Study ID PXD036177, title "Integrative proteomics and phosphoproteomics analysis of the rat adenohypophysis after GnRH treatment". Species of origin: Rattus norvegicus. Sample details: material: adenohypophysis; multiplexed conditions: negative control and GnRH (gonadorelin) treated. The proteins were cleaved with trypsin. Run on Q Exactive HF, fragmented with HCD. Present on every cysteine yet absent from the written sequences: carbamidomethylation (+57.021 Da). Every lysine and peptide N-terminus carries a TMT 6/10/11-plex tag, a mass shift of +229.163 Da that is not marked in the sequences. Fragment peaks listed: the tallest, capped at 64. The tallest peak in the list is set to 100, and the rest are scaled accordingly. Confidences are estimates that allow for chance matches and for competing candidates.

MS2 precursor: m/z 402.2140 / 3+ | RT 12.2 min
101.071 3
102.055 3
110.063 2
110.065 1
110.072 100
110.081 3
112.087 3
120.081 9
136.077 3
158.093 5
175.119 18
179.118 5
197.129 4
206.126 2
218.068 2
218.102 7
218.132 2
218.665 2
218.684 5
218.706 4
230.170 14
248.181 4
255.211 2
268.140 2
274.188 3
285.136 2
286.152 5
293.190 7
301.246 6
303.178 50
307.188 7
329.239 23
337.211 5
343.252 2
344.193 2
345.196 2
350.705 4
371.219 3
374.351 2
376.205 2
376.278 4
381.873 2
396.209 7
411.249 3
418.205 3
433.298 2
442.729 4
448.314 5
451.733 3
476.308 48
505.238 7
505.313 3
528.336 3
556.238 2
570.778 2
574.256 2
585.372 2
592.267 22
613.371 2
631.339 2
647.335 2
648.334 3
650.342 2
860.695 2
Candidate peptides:
1. VFHSSDQR (0.99)
Modified residues: only the fixed ones; Formula: C49[13C]4H82N15[15N]O16; Precursor mass error: +0.2 ppm; Bond coverage: 7 of 7; Neutral mass: 1203.620 Da; Order not shown by the fragments: none
Fragment assignments: y1 175.119, y2 303.178, y3 418.205, y4 505.238, y5 592.267, b1 329.239, b2 476.308, b3 613.371, b3 2+ 307.188, b4 2+ 350.705, b6 2+ 451.733, y1-NH3 158.093, y2-NH3 286.152, y5-H2O 574.256, b6-H2O 2+ 442.729, a1 301.246, a2 448.314, a3 585.372, precursor-H2O 3+ 396.209, int. FH 285.136, imm. Q 101.071, imm. H 110.072, imm. R-NH3 112.087, imm. F 120.081, cleaved tag 230.170